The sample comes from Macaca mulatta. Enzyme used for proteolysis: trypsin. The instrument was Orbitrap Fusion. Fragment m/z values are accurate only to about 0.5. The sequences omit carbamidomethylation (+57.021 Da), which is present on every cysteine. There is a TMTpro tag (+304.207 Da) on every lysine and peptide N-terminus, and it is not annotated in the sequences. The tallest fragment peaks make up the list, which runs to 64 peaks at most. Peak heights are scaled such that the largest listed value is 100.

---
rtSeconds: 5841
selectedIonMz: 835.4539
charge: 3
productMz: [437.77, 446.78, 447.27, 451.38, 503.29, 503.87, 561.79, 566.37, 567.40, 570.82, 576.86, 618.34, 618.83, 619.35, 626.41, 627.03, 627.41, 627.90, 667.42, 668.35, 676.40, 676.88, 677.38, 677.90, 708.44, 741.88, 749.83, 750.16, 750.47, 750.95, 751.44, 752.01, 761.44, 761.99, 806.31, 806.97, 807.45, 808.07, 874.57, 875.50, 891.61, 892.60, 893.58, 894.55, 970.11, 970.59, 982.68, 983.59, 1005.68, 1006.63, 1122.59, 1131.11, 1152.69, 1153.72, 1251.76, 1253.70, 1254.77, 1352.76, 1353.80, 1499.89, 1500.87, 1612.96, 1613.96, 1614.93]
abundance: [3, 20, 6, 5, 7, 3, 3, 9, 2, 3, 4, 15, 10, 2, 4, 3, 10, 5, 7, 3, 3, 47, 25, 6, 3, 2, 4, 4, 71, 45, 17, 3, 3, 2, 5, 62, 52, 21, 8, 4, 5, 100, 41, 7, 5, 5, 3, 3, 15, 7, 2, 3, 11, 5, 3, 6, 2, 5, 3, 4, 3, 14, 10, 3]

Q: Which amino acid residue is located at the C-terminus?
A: K, that is, lysine.

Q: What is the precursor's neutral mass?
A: Using (m/z − 1.00728) × 3, the mass is 2503.340 Da.

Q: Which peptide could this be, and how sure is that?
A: AQGFTEDSIVFLPQTDK
Probability: 0.99

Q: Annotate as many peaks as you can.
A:
  451.38 y1
  566.37 y2
  667.42 y3
  892.60 y5
  446.78 y5(2+)
  1005.68 y6
  1152.69 y7
  576.86 y7(2+)
  1251.76 y8
  626.41 y8(2+)
  708.44 b4
  570.82 b8(2+)
  1253.70 b9
  627.41 b9(2+)
  1352.76 b10
  676.88 b10(2+)
  1499.89 b11
  750.47 b11(2+)
  1612.96 b12
  806.97 b12(2+)
  970.11 b15(2+)
  874.57 y5-H2O
  1122.59 b8-H2O
  561.79 b8-H2O(2+)
  618.34 b9-H2O(2+)
  567.40 y2 M+1
  668.35 y3 M+1
  893.58 y5 M+1
  1006.63 y6 M+1
  1153.72 y7 M+1
  1254.77 b9 M+1
  1353.80 b10 M+1
  1500.87 b11 M+1
  1613.96 b12 M+1

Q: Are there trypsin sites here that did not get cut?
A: No, none.

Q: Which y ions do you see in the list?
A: y1, y2, y3, y5, y6, y7 and y8.

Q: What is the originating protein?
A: Prostaglandin-H2 D-isomerase (EGK_07166, G7NEV6), residues 202 to 218 (shared; other genes: 1).